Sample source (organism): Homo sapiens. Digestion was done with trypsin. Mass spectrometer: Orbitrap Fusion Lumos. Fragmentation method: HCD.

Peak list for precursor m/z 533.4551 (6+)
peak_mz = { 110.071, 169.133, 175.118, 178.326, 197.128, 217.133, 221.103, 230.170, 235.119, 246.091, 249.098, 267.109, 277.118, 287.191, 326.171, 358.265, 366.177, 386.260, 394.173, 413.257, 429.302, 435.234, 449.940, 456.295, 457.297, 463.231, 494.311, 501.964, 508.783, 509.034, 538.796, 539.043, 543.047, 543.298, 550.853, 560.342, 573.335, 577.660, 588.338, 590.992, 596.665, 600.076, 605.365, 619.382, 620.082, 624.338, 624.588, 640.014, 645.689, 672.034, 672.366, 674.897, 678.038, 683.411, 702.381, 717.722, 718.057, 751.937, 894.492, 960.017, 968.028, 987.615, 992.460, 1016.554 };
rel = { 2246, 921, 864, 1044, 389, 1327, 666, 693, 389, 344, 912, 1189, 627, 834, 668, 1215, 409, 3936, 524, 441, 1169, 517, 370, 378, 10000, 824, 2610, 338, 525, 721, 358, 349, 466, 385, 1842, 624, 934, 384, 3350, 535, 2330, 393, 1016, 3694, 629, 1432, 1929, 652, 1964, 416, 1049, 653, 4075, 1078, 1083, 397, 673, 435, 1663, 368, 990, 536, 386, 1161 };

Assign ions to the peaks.
* 457.297 = b3
* 678.038 = y17^3+
* 386.260 = b2
* 619.382 = y9^2+
* 588.338 = b4
* 494.311 = y7^2+
* 596.665 = y15^3+
* 110.071 = Imm-H
* 645.689 = y16^3+
* 550.853 = y8^2+
* 894.492 = y15^2+
* 358.265 = a2
* 267.109 = int(EH)
* 429.302 = a3
* 1016.554 = y17^2+
* 702.381 = b5
* 683.411 = y10^2+
* 968.028 = y16^2+
* 573.335 = y5
* 169.133 = int(PV-CO)
* 249.098 = int(EH-H2O)
* 175.118 = y1
* 287.191 = b1
* 463.231 = int(PVEH)
* 230.170 = tag ion
* 326.171 = int(PVE)
* 674.897 = y10-NH3^2+
* 560.342 = a4
* 987.615 = y7
* 413.257 = y9^3+
* 751.937 = y11^2+
* 366.177 = int(VEH)
* 197.128 = int(PV)
* 235.119 = int(HP)
* 577.660 = y14^3+
* 246.091 = int(MN)

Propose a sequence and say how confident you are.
{"[TMT6plex]-GVAMNPVEHPFGGGNHQHIGK[TMT6plex]PSTIR": "99%"}

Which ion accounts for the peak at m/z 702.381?
At m/z 702.381 the ion is b5, which denotes the first 5 residues (GVAMN), charge 1+.

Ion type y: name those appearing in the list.
y1, y5, y7, y8, y9, y10, y11, y14, y15, y16 and y17.

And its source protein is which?
Large ribosomal subunit protein uL2 (RPL8, P62917), residues 201 to 226.

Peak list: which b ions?
b1, b2, b3, b4 and b5.